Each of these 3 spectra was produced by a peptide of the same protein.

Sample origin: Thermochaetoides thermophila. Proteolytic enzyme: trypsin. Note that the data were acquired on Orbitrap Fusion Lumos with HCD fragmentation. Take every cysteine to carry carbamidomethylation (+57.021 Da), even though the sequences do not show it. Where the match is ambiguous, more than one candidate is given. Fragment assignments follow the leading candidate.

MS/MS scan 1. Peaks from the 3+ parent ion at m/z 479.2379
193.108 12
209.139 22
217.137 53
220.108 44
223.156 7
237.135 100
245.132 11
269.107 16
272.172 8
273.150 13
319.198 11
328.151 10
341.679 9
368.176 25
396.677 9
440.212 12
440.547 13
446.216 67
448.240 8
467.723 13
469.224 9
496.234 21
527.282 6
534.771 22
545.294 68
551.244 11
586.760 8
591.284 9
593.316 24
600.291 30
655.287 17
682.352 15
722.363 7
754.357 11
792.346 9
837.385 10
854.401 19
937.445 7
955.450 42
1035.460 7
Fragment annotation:
209.139  a2
217.137  ML-CO internal
237.135  b2
245.132  ML internal
269.107  HM internal
273.150  y5++
319.198  y3
328.151  PET internal
341.679  y6++
368.176  b3
446.216  b8++
448.240  y4
469.224  y9-H2O++
527.282  y5-H2O
534.771  y10++
545.294  y5
591.284  y11-H2O++
600.291  y11++
682.352  y6
754.357  b7
854.401  y8
937.445  y9-H2O
955.450  y9
Likeliest peptide: VHMLTGDHPETAK
Probability: 0.99
Alternatives: none

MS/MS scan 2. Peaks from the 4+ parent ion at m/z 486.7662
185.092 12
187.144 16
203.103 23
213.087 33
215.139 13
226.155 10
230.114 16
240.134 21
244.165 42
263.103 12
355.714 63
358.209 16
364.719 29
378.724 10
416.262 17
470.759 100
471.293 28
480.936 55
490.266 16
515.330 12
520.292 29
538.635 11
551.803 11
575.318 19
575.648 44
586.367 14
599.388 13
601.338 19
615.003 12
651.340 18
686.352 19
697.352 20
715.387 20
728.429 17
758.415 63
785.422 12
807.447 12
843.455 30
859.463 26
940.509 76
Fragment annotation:
185.092  b2-H2O
203.103  b2
213.087  PD internal
226.155  y2-H2O
230.114  TQ internal
244.165  y2
263.103  FD internal
355.714  y6-H2O++
358.209  y3
364.719  y6++
470.759  y8++
471.293  y4
490.266  KFDV internal
520.292  y9++
538.635  y14+++
599.388  y5
615.003  y16+++
651.340  y11++
697.352  PDEKLN internal
715.387  y12++
728.429  y6
807.447  y14++
843.455  y7
940.509  y8
Likeliest peptide: TTQAIKFDVPDEKLNPK
Probability: 0.99
Alternatives: none

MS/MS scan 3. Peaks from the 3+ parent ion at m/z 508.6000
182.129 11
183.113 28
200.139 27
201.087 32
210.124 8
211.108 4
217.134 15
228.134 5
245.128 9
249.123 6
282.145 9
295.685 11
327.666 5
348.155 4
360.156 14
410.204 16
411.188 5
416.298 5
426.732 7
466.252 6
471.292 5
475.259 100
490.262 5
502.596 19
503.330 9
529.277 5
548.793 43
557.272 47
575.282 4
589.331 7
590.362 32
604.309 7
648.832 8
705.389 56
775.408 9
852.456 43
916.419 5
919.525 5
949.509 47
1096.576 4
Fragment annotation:
200.139  a2
201.087  AE internal
210.124  b2-H2O
211.108  b2-NH3
217.134  FP-CO internal
228.134  b2
245.128  FP internal
282.145  b3-NH3
295.685  y5++
348.155  AEF internal
360.156  PFD internal
410.204  b4-H2O
411.188  b4-NH3
416.298  y3
426.732  y7++
466.252  y8-H2O++
475.259  y8++
502.596  prec-H2O+++
503.330  y4
548.793  y9++
557.272  b5-H2O
575.282  b5
590.362  y5
604.309  y10-H2O++
648.832  y11++
705.389  y6
852.456  y7
916.419  b8-H2O
949.509  y8
1096.576  y9
Likeliest peptide: QVAEFPFDSSIKR
Probability: 0.99
Alternatives: none

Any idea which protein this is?
P-type Na(+) transporter (CTHT_0030720, G0S451, Chaetomium thermophilum).

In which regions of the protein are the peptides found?
TTQAIKFDVPDEKLNPK (439-455), QVAEFPFDSSIKR (526-538), VHMLTGDHPETAK (693-705).

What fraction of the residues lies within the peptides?
4% of the protein: 43 of 1158 residues.